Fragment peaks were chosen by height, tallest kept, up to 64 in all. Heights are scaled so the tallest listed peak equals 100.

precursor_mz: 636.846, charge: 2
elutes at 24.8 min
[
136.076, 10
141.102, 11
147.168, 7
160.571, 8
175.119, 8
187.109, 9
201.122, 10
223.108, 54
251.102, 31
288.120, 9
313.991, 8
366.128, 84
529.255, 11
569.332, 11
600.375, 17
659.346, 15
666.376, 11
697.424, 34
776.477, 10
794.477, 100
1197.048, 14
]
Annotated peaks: 600.375: y5 | 697.424: y6 | 794.477: y7 | 251.102: b2 | 366.128: b3 | 223.108: a2 | 136.076: imm Y
Peptide matches:
1. SYDIPPPKLDK (0.99)
PTMs: none
Theoretical neutral mass: 1271.6762 Da
Share of listed intensity explained: 70%
Bond coverage: 5 of 10
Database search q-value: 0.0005
Observed mass: 1271.677 Da

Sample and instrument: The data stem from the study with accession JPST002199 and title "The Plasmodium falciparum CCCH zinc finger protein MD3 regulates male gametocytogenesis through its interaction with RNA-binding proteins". BioID proximity labelling in gametocytes, streptavidin enrichment of biotinylated proteins, then LC-MS/MS proteomics. Sample details: organism: Plasmodium falciparum. Digestion was done with trypsin. Peptides were fragmented with HCD.